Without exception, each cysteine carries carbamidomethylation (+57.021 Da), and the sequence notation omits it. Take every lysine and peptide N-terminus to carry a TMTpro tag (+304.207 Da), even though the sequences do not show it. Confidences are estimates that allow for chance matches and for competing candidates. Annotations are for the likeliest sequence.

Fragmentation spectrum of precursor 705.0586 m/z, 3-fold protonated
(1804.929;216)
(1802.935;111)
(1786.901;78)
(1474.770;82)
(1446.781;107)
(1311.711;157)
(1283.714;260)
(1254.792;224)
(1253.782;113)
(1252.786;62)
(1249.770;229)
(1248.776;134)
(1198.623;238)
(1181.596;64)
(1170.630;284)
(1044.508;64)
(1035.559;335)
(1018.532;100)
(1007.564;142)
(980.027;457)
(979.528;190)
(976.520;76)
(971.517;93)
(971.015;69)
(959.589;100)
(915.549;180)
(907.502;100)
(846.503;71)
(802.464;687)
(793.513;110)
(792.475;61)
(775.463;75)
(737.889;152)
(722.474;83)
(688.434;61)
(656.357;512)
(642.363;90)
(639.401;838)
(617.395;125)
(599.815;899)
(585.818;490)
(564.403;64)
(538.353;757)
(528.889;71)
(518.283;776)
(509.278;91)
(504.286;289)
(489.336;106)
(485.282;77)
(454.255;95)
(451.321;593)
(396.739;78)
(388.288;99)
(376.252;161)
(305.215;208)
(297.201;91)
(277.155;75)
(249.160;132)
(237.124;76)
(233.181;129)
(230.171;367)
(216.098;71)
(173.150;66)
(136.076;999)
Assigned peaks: 136.08 (imm Y) | 599.82 (b(7)^2) | 639.40 (y(3)) | 518.28 (b(6)^2) | 538.35 (y(2)) | 802.46 (y(4)) | 451.32 (y(1)) | 656.36 (b(8)^2) | 1035.56 (b(6)) | 1170.63 (a(7)) | 1283.71 (a(8)) | 1198.62 (b(7)) | 305.22 (tag ion) | 915.55 (y(5)) | 1311.71 (b(8)) | 737.89 (b(9)^2) | 1007.56 (a(6)) | 249.16 (internal YL-28) | 1446.78 (a(9)) | 1018.53 (b(6)-17) | 907.50 (b(5)) | 454.26 (b(5)^2) | 509.28 (b(6)-18^2) | 1474.77 (b(9)) | 277.16 (internal YL) | 216.10 (internal SQ) | 1181.60 (b(7)-17)
Best match: REMVSQYLYTSK - 99%
Modifications: only the fixed ones
Elemental formula: C82[13C]14H155N19[15N]4O27S
Neutral mass: 2112.154 Da
Residues whose order the peaks leave open: R1-S5

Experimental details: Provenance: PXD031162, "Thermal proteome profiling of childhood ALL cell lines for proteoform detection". The sample comes from Homo sapiens. Thermal proteome profiling of 20 childhood B cell precursor acute lymphoblastic leukemia cell lines was used to detect functional proteoform groups from peptide melting curves and to link proteoform thermal stability to drug sensitivity. Each TMTpro 16-plex set combines eight heating temperatures (41–63 °C) of two cell lines and was deeply fractionated by HiRIEF before LC-MS/MS. The sample: material: cells; health: childhood B cell precursor acute lymphoblastic leukemia; extract: soluble protein after heat treatment; fraction: 56. Enzyme used for proteolysis: trypsin. Data were collected with HCD fragmentation on Q Exactive HF.